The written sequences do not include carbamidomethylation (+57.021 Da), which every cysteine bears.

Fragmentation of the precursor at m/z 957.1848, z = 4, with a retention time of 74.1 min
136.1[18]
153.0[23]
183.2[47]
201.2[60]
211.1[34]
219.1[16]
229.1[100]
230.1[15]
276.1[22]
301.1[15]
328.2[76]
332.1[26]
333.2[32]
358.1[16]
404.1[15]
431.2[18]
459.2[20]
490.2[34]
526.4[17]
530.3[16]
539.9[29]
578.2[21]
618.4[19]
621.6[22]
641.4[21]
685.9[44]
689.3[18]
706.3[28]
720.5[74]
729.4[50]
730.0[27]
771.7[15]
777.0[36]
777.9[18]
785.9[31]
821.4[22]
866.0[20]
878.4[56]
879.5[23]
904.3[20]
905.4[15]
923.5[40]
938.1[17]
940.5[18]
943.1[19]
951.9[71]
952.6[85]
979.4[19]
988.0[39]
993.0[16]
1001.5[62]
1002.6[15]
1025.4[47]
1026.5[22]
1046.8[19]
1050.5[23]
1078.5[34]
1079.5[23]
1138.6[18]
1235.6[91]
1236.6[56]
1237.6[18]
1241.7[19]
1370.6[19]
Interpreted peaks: 578.2 y5 | 706.3 y6 +Q | 821.4 y7 +D | 878.4 y8 +G | 1025.4 y9 +F | 1138.6 y10 +L | 1235.6 y11 +P | 618.4 y11^2+ | 219.1 b2 +AF | 641.4 b6 | 979.4 b10 | 490.2 b10^2+ | 1078.5 b11 +V | 539.9 b11^2+ | 1241.7 b12 +Y | 621.6 b12^2+ | 1370.6 b13 +E | 685.9 b13^2+ | 729.4 b14^2+ +S | 785.9 b15^2+ +I | 866.0 b16^2+ +C | 923.5 b17^2+ +N[+0.9840] | 951.9 b18^2+ +G | 1001.5 b19^2+ +V | 689.3 y6-NH3 | 943.1 b18-H2O^2+ | 201.2 y2-NH3 or b2-H2O | 332.1 y3 or b3 | 136.1 Imm-Y | 879.5 y8 iso1 | 1026.5 y9 iso1 | 1079.5 b11 iso1 | 1236.6 y11 iso1
First choice: AFITHAGSHGVYESICN[+0.9840]GVPMVMMPLFGDQMDNAK
ID confidence: 0.95
Lower-ranked matches: none close
Intensity explained: 54%
Bond coverage: 19 of 34
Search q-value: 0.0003
Order not fixed by the main ion series: A1-F2, I3-A6, G7-G10, P20-M24, M31-K35

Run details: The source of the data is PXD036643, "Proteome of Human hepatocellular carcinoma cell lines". Species of origin: Homo sapiens. Conditions of this sample: run type: fraction series; strain: HCCLM3; material: cultured cells; health: hepatocellular carcinoma; medium: DMEM with 10% fetal bovine serum; extract: whole-cell lysate tryptic peptides, high-pH reversed-phase fractionated; fraction: 1. Enzyme used for proteolysis: trypsin. Fragmentation was carried out by HCD, with Q Exactive HF as the instrument. Low-resolution MS/MS; allow 0.5 m/z on fragment masses.